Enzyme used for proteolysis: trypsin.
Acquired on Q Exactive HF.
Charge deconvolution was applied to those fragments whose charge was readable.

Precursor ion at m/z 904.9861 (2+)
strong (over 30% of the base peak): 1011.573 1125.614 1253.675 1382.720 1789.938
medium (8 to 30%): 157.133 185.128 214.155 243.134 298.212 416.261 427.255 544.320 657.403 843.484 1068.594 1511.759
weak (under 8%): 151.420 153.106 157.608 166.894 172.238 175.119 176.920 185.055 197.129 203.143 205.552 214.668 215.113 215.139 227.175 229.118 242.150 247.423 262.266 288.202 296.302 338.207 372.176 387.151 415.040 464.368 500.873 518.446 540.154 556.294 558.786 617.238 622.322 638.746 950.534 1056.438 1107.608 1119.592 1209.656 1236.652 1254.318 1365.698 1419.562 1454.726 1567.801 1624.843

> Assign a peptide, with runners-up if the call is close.
AILEEQGGPAWLQQLR
Match confidence: 0.99

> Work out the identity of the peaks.
175.119 = y(1), 288.202 = y(2), 416.261 = y(3), 544.320 = y(4), 657.403 = y(5), 843.484 = y(6), 1011.573 = y(8), 1068.594 = y(9), 1125.614 = y(10), 1253.675 = y(11), 1382.720 = y(12), 1511.759 = y(13), 1624.843 = y(14), 185.128 = b(2), 298.212 = b(3), 427.255 = b(4), 556.294 = b(5), 1236.652 = y(11)-17, 1365.698 = y(12)-17, 157.133 = a(2), 214.155 = int(LQ-28), 215.139 = int(LE-28), 227.175 = int(IL), 242.150 = int(LQ), 243.134 = int(LE), 372.176 = int(LEE), 387.151 = int(EEQ)

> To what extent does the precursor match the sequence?
Error -0.2 ppm vs. calculated m/z 904.9863.

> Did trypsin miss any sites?
No.

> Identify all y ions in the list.
y1, y2, y3, y4, y5, y6, y8, y9, y10, y11, y12, y13 and y14.

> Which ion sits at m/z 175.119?
Ion y(1) is the peak at m/z 175.119: the last residue (R), charge 1+.